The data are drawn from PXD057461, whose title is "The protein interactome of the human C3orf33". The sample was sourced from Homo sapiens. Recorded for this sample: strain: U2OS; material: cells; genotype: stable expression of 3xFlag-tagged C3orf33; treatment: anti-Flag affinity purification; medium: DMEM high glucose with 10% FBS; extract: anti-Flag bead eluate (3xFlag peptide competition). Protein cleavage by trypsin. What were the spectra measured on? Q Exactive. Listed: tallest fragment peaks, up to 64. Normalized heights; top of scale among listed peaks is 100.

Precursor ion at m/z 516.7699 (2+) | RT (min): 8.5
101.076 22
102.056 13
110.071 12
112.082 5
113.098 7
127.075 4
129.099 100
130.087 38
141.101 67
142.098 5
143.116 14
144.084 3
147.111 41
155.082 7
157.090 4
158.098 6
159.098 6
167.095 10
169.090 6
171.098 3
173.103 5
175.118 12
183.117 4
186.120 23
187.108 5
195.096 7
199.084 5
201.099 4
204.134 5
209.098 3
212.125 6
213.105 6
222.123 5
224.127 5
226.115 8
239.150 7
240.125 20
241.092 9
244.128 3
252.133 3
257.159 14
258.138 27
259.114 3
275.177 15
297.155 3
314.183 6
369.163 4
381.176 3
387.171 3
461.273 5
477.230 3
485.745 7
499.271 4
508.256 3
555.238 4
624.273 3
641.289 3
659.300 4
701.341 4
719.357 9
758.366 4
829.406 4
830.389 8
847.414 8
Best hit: [Carbamidomethyl]-KQEESVQK (likely, 65%); K[Carbamidomethyl]QEESVQK (unlikely, 25%)
The site of the modification is ambiguous.
Neutral mass: 1031.525 Da
Fragment matches, taking the likeliest candidate: y1 (147.111) | y4 (461.273) | y6 (719.357) | y7 (847.414) | b1 (186.120) | b2 (314.183) | b5 (659.300) | b6 (758.366) | y1-NH3 (130.087) | y2-H2O (257.159) | y6-H2O (701.341) | y7-H2O (829.406) | y7-NH3 (830.389) | b2-NH3 (297.155) | b4-NH3 (555.238) | b5-H2O (641.289) | precursor-NH3++ (508.256) | immonium E (102.056)